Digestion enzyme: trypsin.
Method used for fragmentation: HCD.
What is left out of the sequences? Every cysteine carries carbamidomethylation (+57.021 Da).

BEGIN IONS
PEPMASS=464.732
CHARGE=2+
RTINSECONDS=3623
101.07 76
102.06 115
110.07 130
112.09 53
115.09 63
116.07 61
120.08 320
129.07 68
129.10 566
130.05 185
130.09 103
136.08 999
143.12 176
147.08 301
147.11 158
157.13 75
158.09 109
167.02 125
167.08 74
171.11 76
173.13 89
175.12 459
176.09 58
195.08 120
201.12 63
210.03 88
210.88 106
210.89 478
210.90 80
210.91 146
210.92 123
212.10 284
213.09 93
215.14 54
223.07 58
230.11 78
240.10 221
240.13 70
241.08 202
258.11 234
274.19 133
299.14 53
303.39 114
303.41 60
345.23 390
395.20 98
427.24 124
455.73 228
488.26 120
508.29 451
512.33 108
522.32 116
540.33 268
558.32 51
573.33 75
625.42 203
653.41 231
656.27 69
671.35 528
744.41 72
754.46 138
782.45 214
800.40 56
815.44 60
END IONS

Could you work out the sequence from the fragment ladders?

The 2+ precursor ion, m/z 464.732, has neutral mass 927.449 Da.

Reading the y ions from the C-terminus, with water plus a proton (19.018) as the start:
y1 175.12: +156.10 = R
y2 274.19: +99.07 = V
y3 345.23: +71.04 = A
y4 508.29: +163.06 = Y
y5 671.35: +163.06 = Y
y6 800.40: +129.05 = E
Whole peptide (MH+) minus the last y ion: 128.06 = Q

It matches QEYYAVR, which is 927.445 Da by calculation.

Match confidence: 99%
Fragment annotation:
ion	m/z
Y immonium	136.08
y5	671.35
y1	175.12
y4	508.29
y3	345.23
b2	258.11
p-H2O(2+)	455.73
b2-H2O	240.10
b2-NH3	241.08
y2	274.19
E immonium	102.06
y1-NH3	158.09
a2	230.11
a1	101.07
y6	800.40
R-NH3 immonium	112.09